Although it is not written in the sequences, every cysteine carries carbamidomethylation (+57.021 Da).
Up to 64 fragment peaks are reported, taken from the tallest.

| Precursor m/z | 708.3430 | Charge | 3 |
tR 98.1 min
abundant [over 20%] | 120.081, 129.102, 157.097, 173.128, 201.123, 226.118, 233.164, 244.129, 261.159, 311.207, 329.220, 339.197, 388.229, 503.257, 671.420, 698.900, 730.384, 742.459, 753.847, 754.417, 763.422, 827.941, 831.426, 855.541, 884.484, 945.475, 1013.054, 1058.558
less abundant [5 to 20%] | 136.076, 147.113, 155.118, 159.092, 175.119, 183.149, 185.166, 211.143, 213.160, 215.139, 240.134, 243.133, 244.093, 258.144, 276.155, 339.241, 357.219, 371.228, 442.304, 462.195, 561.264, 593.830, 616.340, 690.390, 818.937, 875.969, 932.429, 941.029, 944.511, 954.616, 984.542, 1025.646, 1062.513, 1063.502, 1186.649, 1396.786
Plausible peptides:
1. FLENLGSWNPM(ox)LAKDDEK (fairly high, 90%)
Modifications: oxidation on M11
Elemental formula: C94H143N23O31S
Calculated mass: 2122.0041 Da
Precursor error: +1.4 ppm
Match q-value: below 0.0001
Fragment assignments: 120.081 -> Imm-F | 129.102 -> y1-H2O | 147.113 -> y1 | 159.092 -> Imm-W | 233.164 -> a2 | 258.144 -> y2-H2O | 261.159 -> b2 | 276.155 -> y2 | 753.847 -> y13^2+ | 1062.513 -> y9

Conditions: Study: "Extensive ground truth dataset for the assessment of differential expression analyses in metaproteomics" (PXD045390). The sample was digested using trypsin. Measured on Orbitrap Exploris 480 (HCD).